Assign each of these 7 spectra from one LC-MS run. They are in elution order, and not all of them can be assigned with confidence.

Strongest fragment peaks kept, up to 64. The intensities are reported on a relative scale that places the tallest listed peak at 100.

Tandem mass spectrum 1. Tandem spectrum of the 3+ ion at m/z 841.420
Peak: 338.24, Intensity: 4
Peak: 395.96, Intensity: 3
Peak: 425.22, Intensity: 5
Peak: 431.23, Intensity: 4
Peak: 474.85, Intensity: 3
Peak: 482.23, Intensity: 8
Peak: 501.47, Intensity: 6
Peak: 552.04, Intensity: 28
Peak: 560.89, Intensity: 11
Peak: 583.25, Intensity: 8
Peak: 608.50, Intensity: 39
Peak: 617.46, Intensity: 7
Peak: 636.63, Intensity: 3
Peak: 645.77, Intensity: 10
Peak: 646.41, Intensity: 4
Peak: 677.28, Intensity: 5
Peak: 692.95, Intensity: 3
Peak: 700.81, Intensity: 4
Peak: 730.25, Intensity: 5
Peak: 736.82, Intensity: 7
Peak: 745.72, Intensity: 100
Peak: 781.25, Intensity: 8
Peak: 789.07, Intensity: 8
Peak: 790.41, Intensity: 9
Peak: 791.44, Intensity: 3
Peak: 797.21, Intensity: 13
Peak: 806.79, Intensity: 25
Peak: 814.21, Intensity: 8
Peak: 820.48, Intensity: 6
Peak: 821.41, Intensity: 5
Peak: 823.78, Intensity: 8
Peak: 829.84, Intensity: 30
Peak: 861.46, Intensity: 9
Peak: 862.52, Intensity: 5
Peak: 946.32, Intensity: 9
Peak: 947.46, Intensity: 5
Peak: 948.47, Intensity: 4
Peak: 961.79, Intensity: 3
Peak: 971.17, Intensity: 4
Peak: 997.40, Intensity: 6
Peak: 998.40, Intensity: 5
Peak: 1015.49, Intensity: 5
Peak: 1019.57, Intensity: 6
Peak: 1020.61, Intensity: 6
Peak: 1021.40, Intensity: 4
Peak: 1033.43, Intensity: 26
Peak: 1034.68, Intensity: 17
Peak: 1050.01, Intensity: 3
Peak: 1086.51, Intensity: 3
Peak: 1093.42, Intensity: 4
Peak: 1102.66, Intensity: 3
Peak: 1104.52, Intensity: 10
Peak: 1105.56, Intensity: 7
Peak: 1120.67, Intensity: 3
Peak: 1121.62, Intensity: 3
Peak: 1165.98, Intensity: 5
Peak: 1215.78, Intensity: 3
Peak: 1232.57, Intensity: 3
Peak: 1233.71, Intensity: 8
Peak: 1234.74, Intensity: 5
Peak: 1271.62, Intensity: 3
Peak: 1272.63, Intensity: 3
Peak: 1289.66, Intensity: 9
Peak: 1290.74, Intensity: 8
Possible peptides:
- (+229.16)-VANYIASATLGQASTDM(+15.99)TGSYR: 99%
PTMs: a TMT 6/10/11-plex tag on the N-terminus and oxidation on M17
Formula: C104[13C]4H173N28[15N]O38S
Calculated mass: 2521.2322 Da
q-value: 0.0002
Protein match: Dolichol-phosphate mannosyltransferase subunit 1 (PAPYR_4204, A0ABQ8UKS7)
Location: 144-165
Measured neutral mass: 2521.238 Da
Assignments: 745.72 b13++, 1033.43 y9+, 560.89 b9++, 1104.52 y10+, 645.77 b11++ or y12++, 946.32 y8+, 861.46 b6+, 1289.66 y12+, 790.41 b5+, 482.23 y4+, 789.07 b14++, 1233.71 b10+, 583.25 y5+, 1105.56 y10+ isotope, 1019.57 b8+, 730.25 y6+, 947.46 y8+ isotope, 1234.74 b10+ isotope, 862.52 b6+ isotope, 425.22 y3+, 1015.49 y9-H2O+, 338.24 y2+, 1120.67 b9+, 791.44 b5+ isotope, 1215.78 b10-H2O+, 1102.66 b9-H2O+, 1121.62 b9+ isotope, 1232.57 y11+, 1086.51 y10-H2O+

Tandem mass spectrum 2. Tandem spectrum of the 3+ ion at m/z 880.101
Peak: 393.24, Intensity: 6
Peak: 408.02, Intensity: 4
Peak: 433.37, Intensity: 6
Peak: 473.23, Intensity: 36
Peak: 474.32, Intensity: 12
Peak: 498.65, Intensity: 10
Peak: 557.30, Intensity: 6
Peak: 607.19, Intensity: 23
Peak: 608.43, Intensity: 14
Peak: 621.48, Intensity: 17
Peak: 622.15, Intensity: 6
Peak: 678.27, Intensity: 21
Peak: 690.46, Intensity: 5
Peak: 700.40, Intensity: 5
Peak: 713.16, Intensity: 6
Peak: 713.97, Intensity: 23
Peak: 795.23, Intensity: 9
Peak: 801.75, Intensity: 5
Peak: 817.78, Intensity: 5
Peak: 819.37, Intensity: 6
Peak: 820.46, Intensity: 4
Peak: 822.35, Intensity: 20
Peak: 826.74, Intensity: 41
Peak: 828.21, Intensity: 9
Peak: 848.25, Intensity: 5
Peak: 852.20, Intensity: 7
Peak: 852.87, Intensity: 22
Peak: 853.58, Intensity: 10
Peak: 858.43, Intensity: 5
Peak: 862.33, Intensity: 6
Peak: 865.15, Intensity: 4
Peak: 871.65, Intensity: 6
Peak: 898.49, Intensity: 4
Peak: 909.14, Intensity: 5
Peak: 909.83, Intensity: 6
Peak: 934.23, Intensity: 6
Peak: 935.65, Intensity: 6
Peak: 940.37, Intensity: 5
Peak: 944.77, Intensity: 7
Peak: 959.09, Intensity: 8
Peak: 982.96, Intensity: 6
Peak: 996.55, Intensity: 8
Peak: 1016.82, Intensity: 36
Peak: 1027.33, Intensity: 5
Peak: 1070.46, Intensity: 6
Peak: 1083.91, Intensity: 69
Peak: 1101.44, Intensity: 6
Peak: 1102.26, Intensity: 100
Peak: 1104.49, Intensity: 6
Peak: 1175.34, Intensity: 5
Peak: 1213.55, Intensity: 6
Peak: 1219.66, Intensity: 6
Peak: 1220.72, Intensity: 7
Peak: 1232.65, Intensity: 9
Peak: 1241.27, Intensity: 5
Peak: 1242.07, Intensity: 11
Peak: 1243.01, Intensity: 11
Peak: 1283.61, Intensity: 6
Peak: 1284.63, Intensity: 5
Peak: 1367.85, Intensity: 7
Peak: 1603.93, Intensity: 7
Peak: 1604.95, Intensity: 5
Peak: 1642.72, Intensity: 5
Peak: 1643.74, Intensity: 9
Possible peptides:
- (+229.16)-WAGYSSDDDTWEPAQNIPK(+229.16): 90%
PTMs: a TMT 6/10/11-plex tag on the N-terminus and a TMT 6/10/11-plex tag on K19
Formula: C113[13C]8H174N26[15N]2O38
Calculated mass: 2637.2753 Da
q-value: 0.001
Protein match: Chromo domain-containing protein (PAPYR_5043, A0ABQ8UIE8)
Location: 40-58
Measured neutral mass: 2637.281 Da
Assignments: 1083.91 b17++, 473.23 y2+, 474.32 y2+ isotope, 498.65 y7++ or b7++, 828.21 y5+, 996.55 y7+, 700.40 y4+

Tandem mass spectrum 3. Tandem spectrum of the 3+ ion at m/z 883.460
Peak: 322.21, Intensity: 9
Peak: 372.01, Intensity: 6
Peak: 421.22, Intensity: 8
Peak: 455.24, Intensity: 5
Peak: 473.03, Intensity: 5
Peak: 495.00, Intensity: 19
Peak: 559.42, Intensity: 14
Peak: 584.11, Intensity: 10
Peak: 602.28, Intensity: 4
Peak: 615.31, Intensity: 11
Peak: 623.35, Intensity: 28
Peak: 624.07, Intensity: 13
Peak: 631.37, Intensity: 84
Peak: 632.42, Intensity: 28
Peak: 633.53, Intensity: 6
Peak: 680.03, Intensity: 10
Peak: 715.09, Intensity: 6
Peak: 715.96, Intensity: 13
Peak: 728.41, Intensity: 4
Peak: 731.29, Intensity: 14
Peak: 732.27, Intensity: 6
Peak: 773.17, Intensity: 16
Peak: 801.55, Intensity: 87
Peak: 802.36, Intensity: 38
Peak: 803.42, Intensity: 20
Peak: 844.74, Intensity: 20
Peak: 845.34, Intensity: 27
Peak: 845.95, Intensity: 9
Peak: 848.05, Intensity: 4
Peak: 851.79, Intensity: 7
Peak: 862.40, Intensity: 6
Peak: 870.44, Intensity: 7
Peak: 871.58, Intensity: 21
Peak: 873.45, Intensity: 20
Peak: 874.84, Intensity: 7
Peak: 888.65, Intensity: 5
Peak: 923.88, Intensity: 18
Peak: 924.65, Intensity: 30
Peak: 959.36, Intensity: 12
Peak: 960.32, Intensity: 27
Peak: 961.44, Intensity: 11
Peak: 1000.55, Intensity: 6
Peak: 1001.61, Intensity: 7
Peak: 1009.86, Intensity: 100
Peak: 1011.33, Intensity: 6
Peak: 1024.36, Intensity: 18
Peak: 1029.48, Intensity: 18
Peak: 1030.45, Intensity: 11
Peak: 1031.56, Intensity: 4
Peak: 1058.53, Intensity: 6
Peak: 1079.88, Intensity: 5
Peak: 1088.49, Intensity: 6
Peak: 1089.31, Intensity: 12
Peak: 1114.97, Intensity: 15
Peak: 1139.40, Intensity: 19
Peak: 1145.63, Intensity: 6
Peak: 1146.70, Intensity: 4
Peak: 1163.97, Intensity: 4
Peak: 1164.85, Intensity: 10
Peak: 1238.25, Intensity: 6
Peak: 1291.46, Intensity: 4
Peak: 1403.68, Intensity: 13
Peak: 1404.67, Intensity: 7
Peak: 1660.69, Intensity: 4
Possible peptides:
- (+42.01)-SEITEEAASSGDAIQEK(+229.16)PIVFR: 99%
PTMs: acetylation on the N-terminus and a TMT 6/10/11-plex tag on K17
Formula: C112[13C]4H187N28[15N]O41
Calculated mass: 2647.3544 Da
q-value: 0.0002
Protein match: Cwf18 pre-mRNA splicing factor (PAPYR_4573, A0ABQ8UQ91)
Location: 2-23
Measured neutral mass: 2647.358 Da
Assignments: 1009.86 b17++, 801.55 y12++, 631.37 y5+, 632.42 y5+ isotope, 623.35 y8++, 960.32 b9+, 873.45 b8+, 844.74 y13++, 1139.40 y19++, 495.00 y6++, 1024.36 y17++, 923.88 y15++, 1029.48 b10-H2O+, 773.17 y11++, 1114.97 b19++, 731.29 b6+, 559.42 y7++, 1403.68 b14+, 959.36 y16++, 961.44 b9+ isotope, 1030.45 b10-H2O+ isotope, 680.03 y9++, 322.21 y2+, 421.22 y3+, 1404.67 b14+ isotope, 1000.55 b17-H2O++, 1088.49 y18++, 732.27 b6+ isotope, 455.24 b4-H2O+, 888.65 y14++, 1660.69 b16+, 602.28 b5+, 1163.97 b20++

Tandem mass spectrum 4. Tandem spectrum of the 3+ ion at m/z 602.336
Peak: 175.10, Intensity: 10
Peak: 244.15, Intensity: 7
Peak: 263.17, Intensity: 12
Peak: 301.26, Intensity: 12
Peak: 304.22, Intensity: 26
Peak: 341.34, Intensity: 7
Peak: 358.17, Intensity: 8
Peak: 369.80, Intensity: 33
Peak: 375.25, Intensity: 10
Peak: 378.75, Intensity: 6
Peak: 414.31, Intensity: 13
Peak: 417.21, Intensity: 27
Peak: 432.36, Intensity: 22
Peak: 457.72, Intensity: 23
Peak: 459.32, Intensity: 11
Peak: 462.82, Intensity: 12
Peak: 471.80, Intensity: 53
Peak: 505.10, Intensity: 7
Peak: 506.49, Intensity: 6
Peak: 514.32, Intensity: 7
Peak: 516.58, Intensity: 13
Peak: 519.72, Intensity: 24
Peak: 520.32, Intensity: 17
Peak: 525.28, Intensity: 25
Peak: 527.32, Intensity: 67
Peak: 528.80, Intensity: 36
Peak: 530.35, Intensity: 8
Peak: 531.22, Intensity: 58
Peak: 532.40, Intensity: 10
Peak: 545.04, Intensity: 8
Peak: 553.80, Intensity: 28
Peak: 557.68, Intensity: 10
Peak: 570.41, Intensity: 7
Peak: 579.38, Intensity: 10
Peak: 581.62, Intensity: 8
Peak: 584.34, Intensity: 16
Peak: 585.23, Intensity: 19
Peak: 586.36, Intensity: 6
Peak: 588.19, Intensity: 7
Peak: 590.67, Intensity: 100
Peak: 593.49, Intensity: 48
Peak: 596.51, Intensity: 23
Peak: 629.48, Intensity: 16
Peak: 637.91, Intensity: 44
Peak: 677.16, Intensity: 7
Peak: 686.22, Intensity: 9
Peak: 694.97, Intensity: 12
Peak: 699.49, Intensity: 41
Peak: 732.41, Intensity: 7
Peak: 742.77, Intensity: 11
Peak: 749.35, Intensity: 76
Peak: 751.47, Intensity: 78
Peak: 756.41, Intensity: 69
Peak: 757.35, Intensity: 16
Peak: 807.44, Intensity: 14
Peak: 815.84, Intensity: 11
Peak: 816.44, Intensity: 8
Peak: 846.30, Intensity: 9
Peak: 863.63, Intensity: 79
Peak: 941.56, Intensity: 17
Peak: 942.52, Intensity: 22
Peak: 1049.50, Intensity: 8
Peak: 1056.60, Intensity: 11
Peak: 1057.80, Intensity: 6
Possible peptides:
- (+229.16)-ALIATGWNFANLER: 99%
PTMs: a TMT 6/10/11-plex tag on the N-terminus
Formula: C80[13C]4H130N21[15N]O22
Calculated mass: 1803.9835 Da
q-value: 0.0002
Protein match: Alpha/beta-glucosidase agdc (PAPYR_7797, A0ABQ8UG69)
Location: 90-103
Measured neutral mass: 1803.986 Da
Assignments: 751.47 b12++, 749.35 y6+, 756.41 b6+, 527.32 b3+, 531.22 y4+, 471.80 b7++, 593.49 b9-H2O++, 637.91 b10++, 699.49 b5+, 528.80 b8++, 553.80 y9++, 417.21 y3+, 304.22 y2+, 525.28 y8++, 519.72 b8-H2O++, 596.51 precursor-H2O+++, 942.52 b7+, 432.36 y7++, 585.23 y5-NH3+, 584.34 y5-H2O+, 757.35 b6+ isotope, 414.31 b2+, 301.26 b1+, 462.82 b7-H2O++, 694.97 b11++, 1056.60 b8+, 815.84 b13++, 175.10 y1+, 375.25 y6++, 532.40 y4+ isotope, 1049.50 y8+, 514.32 y4-NH3+, 732.41 y6-NH3+, 570.41 a4+, 378.75 b6++, 586.36 y5-NH3+ isotope, 1057.80 b8+ isotope

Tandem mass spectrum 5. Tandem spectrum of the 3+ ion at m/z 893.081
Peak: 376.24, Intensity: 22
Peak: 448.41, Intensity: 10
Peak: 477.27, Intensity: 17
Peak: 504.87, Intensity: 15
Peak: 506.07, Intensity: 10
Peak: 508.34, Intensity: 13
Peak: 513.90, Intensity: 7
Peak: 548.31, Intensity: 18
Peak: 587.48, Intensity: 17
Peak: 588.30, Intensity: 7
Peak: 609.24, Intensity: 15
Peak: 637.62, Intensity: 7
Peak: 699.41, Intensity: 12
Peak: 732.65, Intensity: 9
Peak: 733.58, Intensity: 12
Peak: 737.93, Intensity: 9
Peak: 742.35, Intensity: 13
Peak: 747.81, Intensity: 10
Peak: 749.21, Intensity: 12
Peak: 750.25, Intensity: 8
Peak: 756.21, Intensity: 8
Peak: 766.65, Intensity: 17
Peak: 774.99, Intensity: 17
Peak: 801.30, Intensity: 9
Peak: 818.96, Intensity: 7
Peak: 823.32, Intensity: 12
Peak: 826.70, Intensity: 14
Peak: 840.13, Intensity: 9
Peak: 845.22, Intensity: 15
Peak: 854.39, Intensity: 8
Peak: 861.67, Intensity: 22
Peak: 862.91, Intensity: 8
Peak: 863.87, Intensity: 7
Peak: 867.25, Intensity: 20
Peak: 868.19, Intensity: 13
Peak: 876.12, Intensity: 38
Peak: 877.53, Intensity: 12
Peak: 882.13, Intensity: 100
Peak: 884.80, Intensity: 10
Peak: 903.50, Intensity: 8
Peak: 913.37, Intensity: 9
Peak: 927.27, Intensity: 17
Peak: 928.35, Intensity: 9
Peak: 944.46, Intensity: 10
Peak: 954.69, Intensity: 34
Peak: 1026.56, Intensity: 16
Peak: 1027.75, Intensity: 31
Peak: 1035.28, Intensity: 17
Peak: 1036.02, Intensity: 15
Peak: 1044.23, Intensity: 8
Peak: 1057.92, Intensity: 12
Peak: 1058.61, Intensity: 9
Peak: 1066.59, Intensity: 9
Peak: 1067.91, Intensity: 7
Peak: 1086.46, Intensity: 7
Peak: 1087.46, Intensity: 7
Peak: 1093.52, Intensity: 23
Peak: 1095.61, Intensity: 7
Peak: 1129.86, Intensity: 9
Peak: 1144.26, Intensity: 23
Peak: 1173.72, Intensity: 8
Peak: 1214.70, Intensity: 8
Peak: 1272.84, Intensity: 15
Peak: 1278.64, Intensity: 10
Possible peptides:
- (+229.16)-QNPENTIFVQMM(+15.99)DQFTSMDR: 70%
- (+229.16)-QNPENTIFVQM(+15.99)MDQFTSMDR: 20%
Protein match: E3 ubiquitin-protein ligase HERC2 (PAPYR_6903, A0ABQ8UH86)
Location: 3794-3813
Measured neutral mass: 2676.221 Da
Assignments, assuming the first: 1035.28 b15++, 766.65 b11++, 1026.56 b7+, 609.24 y5+, 1272.84 b9+, 826.70 y13++, 508.34 y4+, 840.13 b12++, 913.37 b6+, 756.21 y6+, 1173.72 b8+, 513.90 b7++

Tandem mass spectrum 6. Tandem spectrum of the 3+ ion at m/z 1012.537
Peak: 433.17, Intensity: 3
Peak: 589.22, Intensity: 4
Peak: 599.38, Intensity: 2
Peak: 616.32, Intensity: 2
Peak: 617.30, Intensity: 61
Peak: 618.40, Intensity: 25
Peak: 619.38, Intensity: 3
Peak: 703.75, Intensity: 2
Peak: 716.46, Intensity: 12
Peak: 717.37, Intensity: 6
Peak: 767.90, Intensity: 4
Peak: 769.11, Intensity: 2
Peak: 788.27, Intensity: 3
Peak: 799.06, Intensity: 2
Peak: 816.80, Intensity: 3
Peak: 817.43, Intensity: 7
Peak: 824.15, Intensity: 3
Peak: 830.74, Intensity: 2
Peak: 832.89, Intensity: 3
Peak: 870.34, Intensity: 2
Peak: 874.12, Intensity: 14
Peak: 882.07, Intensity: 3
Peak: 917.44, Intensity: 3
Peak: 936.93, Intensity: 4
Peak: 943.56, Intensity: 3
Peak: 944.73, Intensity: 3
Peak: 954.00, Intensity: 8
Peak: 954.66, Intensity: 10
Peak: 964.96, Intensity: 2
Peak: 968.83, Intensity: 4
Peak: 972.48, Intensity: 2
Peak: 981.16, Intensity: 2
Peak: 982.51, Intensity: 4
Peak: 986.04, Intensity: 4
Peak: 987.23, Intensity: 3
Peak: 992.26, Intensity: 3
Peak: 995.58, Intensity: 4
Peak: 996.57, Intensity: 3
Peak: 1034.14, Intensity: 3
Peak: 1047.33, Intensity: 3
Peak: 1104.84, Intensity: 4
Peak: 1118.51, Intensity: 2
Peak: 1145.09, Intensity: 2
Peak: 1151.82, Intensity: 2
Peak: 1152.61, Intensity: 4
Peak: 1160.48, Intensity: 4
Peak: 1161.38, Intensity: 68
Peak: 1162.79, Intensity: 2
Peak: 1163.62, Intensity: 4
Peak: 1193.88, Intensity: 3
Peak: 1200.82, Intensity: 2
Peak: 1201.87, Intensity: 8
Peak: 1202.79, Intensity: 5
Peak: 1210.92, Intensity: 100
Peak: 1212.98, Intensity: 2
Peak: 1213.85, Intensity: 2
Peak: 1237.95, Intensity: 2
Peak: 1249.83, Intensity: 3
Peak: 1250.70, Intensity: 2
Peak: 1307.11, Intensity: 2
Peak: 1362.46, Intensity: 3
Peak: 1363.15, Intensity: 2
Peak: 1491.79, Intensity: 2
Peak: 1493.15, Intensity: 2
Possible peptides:
- (+229.16)-M(+15.99)LVQAGFQELEESQAWNLVPSGK(+229.16): 99%
PTMs: a TMT 6/10/11-plex tag on the N-terminus, oxidation on M1 and a TMT 6/10/11-plex tag on K23
Formula: C130[13C]8H217N31[15N]2O41S
Calculated mass: 3034.5840 Da
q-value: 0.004
Protein match: aspartyl aminopeptidase (PAPYR_2883, A0ABQ8UV87)
Location: 27-49
Measured neutral mass: 3034.589 Da
Assignments: 617.30 y4+, 618.40 y4+ isotope, 716.46 y5+, 954.00 b15++, 817.43 a6+, 433.17 y2+, 943.56 y7+, 1491.79 b11+, 599.38 y4-H2O+

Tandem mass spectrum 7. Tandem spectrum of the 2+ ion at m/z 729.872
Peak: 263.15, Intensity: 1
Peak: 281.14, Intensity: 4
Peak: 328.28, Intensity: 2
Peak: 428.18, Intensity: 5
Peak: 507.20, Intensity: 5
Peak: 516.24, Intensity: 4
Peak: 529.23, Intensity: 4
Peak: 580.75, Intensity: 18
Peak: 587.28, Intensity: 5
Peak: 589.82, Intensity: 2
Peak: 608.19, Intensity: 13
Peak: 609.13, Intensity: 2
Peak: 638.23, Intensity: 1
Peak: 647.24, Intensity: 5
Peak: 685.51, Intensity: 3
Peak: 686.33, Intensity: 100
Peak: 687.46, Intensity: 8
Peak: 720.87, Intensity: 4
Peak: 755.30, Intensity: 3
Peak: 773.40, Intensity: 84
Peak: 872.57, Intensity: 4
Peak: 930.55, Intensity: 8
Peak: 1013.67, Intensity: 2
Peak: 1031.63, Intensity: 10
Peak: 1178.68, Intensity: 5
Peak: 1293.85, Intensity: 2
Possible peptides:
- (+229.16)-EDIVPFTFDF: 99%
PTMs: a TMT 6/10/11-plex tag on the N-terminus
Formula: C68[13C]4H100N11[15N]O20
Calculated mass: 1457.7281 Da
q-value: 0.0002
Protein match: Uncharacterized protein (PAPYR_3497, A0ABQ8UMQ0)
Location: 617-626
Measured neutral mass: 1457.729 Da
Assignments: 686.33 b4+, 773.40 y6+, 1031.63 b7+, 687.46 b4+ isotope, 930.55 b6+, 1178.68 b8+, 428.18 y3+, 587.28 b3+, 720.87 precursor-H2O++, 529.23 y4+, 872.57 y7+, 281.14 y2+, 755.30 y6-H2O+, 1013.67 b7-H2O+, 1293.85 b9+, 263.15 y2-H2O+

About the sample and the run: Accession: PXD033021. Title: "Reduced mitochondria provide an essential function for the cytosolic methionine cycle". Material from Paratrimastix pyriformis was analysed. Differential centrifugation fractions (9 pellets plus cytosol); SP3 trypsin digestion; TMT10plex labelling; pooled and high-pH reversed-phase fractionated into 8 fractions; nanoLC on 50 cm EASY-Spray column, Orbitrap Fusion SPS-MS3. Sample conditions: material: cells; tmt channels: differential centrifugation subcellular fractions (LOPIT). The digestion used trypsin. Acquired on Orbitrap Fusion with CID. Fragments were measured at unit resolution, so match them within 0.5 m/z.